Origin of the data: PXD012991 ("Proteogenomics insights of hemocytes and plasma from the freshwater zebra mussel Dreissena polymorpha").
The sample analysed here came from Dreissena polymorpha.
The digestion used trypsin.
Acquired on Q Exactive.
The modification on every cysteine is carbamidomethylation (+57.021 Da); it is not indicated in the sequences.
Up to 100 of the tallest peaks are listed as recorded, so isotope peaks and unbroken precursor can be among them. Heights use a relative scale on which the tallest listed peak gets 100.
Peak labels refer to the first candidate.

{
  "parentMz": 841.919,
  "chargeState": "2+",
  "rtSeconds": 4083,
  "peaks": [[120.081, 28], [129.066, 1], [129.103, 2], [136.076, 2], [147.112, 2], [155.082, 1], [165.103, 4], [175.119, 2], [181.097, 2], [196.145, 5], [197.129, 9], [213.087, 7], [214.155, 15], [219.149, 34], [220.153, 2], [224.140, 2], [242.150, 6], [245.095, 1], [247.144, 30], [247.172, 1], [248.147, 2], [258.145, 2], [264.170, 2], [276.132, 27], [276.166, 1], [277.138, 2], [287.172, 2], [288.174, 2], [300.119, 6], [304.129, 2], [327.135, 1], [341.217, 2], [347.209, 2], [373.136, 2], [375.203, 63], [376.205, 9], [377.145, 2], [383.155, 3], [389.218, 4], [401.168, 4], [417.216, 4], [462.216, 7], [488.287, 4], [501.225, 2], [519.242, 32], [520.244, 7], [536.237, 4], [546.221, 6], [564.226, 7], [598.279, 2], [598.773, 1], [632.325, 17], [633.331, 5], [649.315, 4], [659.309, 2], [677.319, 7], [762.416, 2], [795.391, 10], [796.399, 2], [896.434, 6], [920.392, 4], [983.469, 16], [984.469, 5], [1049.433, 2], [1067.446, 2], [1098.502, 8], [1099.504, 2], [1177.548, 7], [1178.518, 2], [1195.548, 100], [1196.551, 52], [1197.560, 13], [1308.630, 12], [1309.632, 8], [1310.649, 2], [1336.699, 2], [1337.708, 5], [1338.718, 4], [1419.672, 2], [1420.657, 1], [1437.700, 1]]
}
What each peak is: imm. F = 120.081, y1-H2O = 129.103, imm. Y = 136.076, y1 = 147.112, internal-PD = 213.087, internal-QL-CO = 214.155, a2 = 219.149, a2 iso1 = 220.153, internal-QL = 242.150, b2 = 247.144, b2 iso1 = 248.147, y2-H2O = 258.145, internal-FQ = 276.132, internal-FQ iso1 = 277.138, internal-PDS = 300.119, a3 = 347.209, internal-GGEE = 373.136, b3 = 375.203, b3 iso1 = 376.205, internal-FQL = 389.218, internal-PDST = 401.168, y4 = 462.216, b4 = 488.287, y5-H2O = 501.225, y5 = 519.242, y5 iso1 = 520.244, internal-PDSTY = 564.226, y11 2+ = 598.279, y6 = 632.325, y6 iso1 = 633.331, internal-PDSTYI = 677.319, y7 = 795.391, y7 iso1 = 796.399, y8 = 896.434, y9 = 983.469, y9 iso1 = 984.469, y10 = 1098.502, y10 iso1 = 1099.504, y11-H2O = 1177.548, y11-NH3 = 1178.518, y11 = 1195.548, y11 iso1 = 1196.551, y11 iso2 = 1197.560, y12 = 1308.630, y12 iso1 = 1309.632, y13-NH3 = 1419.672
Best hit: VFQLPDSTYIGGEEK (secure)
Chemical formula: C76H115N17O26 | Protein match: oxoglutarate dehydrogenase (succinyl-transferring) (DPMN_024570, A0A9D4LPE3) | Species: Dreissena polymorpha | Precursor neutral mass: 1681.823 Da | Residues whose order the peaks leave open: V1-F2, G12-E14